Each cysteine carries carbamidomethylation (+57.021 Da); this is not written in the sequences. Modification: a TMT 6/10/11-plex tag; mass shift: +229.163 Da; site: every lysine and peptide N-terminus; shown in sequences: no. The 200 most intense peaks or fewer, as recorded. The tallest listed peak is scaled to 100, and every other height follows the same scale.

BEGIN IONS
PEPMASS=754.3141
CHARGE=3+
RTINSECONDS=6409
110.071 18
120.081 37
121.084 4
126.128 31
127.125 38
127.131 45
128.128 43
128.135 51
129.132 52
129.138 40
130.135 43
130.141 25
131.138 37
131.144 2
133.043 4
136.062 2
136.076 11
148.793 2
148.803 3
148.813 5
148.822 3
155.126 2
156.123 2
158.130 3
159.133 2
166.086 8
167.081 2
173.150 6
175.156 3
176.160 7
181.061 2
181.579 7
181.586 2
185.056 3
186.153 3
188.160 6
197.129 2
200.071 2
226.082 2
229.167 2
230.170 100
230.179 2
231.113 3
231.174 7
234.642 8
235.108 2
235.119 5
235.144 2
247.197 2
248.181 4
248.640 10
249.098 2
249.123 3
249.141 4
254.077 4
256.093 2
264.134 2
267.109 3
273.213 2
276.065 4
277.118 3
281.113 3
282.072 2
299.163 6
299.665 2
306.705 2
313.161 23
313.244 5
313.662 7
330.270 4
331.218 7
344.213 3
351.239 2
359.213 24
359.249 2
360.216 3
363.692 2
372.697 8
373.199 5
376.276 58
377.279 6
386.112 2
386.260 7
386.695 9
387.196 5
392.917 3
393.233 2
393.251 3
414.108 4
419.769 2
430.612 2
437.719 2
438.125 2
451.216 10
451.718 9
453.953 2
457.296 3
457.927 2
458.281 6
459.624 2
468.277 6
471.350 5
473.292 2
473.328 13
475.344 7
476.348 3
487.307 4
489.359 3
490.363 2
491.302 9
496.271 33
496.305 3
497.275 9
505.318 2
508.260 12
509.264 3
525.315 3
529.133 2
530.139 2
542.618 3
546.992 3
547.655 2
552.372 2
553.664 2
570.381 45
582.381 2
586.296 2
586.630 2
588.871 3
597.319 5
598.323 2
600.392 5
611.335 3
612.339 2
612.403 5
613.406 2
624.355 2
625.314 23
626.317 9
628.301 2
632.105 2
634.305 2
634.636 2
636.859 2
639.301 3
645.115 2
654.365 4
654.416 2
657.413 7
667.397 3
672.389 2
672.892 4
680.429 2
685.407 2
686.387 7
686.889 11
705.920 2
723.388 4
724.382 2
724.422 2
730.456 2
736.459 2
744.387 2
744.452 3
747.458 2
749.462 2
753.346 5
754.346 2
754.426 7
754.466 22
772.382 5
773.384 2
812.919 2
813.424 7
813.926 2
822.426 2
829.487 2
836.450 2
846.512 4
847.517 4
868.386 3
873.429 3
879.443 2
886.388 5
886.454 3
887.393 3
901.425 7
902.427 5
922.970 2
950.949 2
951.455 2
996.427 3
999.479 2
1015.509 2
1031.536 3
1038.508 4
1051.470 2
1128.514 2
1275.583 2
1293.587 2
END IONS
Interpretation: EHEFELKS(ph)S(ph)DCDF
Estimated confidence: confident, 99%
Mods: phosphorylation on S8 and phosphorylation on S9
Elemental formula: C86[13C]8H141N19[15N]2O37P2S
Calculated mass: 2259.9202 Da
Matched intensity: 58%
Bond coverage: 8 of 12
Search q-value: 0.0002
Ion assignments: 110.071 (imm H), 120.081 (imm F), 121.084 (imm F isotope), 126.128 (reporter), 127.125 (reporter), 127.131 (reporter), 128.128 (reporter), 128.135 (reporter), 129.132 (reporter), 129.138 (reporter), 130.135 (reporter), 130.141 (reporter), 131.138 (reporter), 131.144 (reporter), 133.043 (imm C(cam)), 166.086 (y1), 230.170 (intact tag), 231.174 (intact tag isotope), 248.640 (b2 2+), 249.141 (b2 2+ isotope), 281.113 (y2), 313.161 (b3 2+), 313.662 (b3 2+ isotope), 331.218 (a1), 359.213 (b1), 360.216 (b1 isotope), 386.695 (b4 2+), 387.196 (b4 2+ isotope), 451.216 (b5 2+), 451.718 (b5 2+ isotope), 468.277 (a2), 496.271 (b2), 497.275 (b2 isotope), 582.381 (int(ELK-H2O)), 597.319 (a3), 598.323 (a3 isotope), 600.392 (int(ELK)), 625.314 (b3), 626.317 (b3 isotope), 686.387 (b7 2+), 686.889 (b7 2+ isotope), 744.387 (a4), 747.458 (int(FELK)), 772.382 (b4), 773.384 (b4 isotope), 873.429 (a5), 901.425 (b5), 902.427 (b5 isotope)

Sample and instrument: The sample derives from Plasmodium falciparum 3D7. Recorded for this sample: strain: 3D7 DiCre PP7-HA:loxP; material: schizonts (saponin-lysed parasite pellet); medium: RPMI 1640 with Albumax II in human erythrocytes; extract: SMOAC phosphopeptide enrichment, basic reversed-phase fractionation; tmt channels: vehicle (DMSO) vs rapamycin-induced PP7 disruption, 5 each; fraction: fraction 4. Digested with trypsin. The measurements used Orbitrap Eclipse as the mass spectrometer and HCD for fragmentation.